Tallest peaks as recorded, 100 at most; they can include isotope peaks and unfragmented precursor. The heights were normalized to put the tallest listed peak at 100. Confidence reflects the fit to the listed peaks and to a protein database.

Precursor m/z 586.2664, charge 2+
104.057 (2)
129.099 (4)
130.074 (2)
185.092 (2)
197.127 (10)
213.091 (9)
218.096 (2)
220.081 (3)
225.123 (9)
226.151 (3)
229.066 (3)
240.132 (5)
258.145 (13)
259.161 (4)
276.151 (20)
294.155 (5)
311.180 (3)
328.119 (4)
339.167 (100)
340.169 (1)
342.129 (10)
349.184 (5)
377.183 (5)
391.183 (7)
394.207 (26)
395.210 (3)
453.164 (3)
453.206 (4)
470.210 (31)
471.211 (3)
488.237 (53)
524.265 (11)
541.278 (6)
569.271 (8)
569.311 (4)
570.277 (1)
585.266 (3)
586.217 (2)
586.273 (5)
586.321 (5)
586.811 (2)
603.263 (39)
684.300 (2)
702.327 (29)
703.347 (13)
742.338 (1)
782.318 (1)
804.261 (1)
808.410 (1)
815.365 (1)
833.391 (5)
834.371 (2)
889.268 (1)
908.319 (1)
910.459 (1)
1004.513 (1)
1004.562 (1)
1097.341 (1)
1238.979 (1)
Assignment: [-17.0265]-QLNMVDPDEK, very strong
Modifications: cyclisation to pyroglutamate on the N-terminus | Chemical formula: C49H78N12O19S | Precursor error: -3.8 ppm | Cleavages seen: 7 of 9 | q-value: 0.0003 | Order not shown by the fragments: Q1-L2, E9-K10
Annotated peaks: 339.17 b3 | 488.24 y4 | 603.26 y5 | 470.21 b4 | 702.33 y6 | 276.15 y2 | 258.15 y2-18 | 197.13 a2 | 342.13 int(PDE) | 225.12 b2 | 569.27 b5 | 391.18 y3 | 541.28 a5 | 586.27 precursor^2 | 471.21 b4 isotope | 684.30 b6 | 340.17 b3 isotope | 815.37 y7-18 | 570.28 b5 isotope

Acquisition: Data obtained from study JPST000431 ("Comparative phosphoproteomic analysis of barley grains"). Sample details: organism: Hordeum vulgare; material: seed embryo; extract: phosphopeptide enrichment (HAMMOC). Protease: trypsin. Instrument for these spectra: TripleTOF 5600.